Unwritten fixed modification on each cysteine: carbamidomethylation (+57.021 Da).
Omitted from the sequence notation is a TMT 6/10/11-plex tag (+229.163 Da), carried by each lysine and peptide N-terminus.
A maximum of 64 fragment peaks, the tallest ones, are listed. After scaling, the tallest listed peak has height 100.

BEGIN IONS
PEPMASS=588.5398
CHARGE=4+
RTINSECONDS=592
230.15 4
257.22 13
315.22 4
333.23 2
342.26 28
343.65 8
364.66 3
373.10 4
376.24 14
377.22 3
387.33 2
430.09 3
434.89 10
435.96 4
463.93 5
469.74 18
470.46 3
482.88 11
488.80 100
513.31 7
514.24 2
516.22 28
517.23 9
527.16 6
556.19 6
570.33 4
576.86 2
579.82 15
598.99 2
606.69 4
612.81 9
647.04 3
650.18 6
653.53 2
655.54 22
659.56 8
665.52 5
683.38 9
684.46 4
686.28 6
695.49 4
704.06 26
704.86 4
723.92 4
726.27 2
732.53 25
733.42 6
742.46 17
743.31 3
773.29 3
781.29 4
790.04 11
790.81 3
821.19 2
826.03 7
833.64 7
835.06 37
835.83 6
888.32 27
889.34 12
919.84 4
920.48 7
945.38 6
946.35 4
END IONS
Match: DGNP(+15.99)GSDGPP(+15.99)GRDGQP(+15.99)GHK 70% or something unlisted 30%
Peak labels: y1 = 376.24, y2 = 513.31, y2^2 = 257.22, y3 = 570.33, y4 = 683.38, y4^2 = 342.26, y6^2 = 434.89, y9^2 = 598.99, y10^2 = 655.54, y11^2 = 704.06, y11^3 = 469.74, y12^2 = 732.53, y12^3 = 488.80, y13^2 = 790.04, y16^3 = 612.81, b3 = 516.22, b5 = 686.28, b6 = 773.29, b7 = 888.32, b8 = 945.38, b13^2 = 742.46, b15^2 = 835.06, b17^2 = 919.84, b18^3 = 659.56, y1 13C = 377.22, y2 13C = 514.24, b3 13C = 517.23, y4 13C = 684.46, b7 13C = 889.34, b8 13C = 946.35

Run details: Species: Mus musculus. Digested with trypsin. Instrument: Orbitrap Fusion Lumos; fragmentation: CID. Fragment masses are of low resolution, good to about 0.5 m/z.